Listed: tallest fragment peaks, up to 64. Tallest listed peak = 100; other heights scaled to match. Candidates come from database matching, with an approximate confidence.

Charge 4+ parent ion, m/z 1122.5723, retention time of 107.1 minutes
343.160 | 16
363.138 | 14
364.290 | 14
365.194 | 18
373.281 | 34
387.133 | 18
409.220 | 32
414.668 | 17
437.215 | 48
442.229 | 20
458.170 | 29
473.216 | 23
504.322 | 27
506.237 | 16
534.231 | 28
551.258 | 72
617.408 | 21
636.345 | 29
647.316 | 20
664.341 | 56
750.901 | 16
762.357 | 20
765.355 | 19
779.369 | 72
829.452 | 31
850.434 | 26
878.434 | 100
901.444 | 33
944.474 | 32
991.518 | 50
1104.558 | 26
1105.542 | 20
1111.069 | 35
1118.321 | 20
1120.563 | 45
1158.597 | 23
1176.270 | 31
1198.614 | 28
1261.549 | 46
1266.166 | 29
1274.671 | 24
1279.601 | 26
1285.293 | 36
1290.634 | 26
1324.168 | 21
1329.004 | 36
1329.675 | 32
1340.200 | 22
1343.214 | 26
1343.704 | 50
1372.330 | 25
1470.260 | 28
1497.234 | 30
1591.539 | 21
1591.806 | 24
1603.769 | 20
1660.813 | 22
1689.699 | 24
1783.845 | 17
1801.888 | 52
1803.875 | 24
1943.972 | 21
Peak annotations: b8 = 878.434, b7 = 779.369, b5 = 551.258, b6 = 664.341, b9 = 991.518, b4 = 437.215, b10 = 1120.563, a4 = 409.220, a6 = 636.345, b5-NH3 = 534.231, y23-NH3 2+ = 1274.671, internal PNFN = 473.216, y17-H2O = 1943.972, precursor-NH3 4+ = 1118.321, internal NIDV = 442.229, b6-NH3 = 647.316, internal HNI = 365.194, internal NID = 343.160
Call: LGEHNIDVLEGNEQFINAAK[Label:13C(6)]IITHPNFNGNTLDNDIMLIK[Label:13C(6)]
P(correct): 60%
Alternatives: anything else, probability 40%

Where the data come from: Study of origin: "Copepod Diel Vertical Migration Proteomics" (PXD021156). The sample was prepared from Pleuromamma xiphias. Recorded for this sample: material: whole body (single copepod); setting: open ocean, subtropical Atlantic, plankton tow. Protease used: trypsin. Fragment spectra were generated by HCD and measured on Q Exactive.